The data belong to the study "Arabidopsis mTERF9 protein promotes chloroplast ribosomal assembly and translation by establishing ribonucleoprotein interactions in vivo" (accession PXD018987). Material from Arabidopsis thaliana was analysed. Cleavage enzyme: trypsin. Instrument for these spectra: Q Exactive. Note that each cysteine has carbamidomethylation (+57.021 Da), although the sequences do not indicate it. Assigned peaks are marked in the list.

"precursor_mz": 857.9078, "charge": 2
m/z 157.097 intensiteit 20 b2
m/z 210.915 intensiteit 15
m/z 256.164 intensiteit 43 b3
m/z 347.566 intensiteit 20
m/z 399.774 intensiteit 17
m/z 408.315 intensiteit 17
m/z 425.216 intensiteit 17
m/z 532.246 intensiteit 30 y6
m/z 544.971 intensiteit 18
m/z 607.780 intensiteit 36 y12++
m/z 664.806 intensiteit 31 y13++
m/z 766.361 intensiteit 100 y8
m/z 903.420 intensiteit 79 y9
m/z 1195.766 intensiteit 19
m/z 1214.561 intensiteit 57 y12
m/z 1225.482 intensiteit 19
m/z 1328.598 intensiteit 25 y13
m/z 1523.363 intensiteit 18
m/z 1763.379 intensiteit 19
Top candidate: GVVMNPVDHPHGGGEGR - probable
Modified residues: none; Formula: C71H111N25O23S; Share of listed intensity explained: 70%; Backbone bonds with an ion: 7 of 16; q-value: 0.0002; Order taken from the database: G1-V2, P6-D8, P10-H11, G12-R17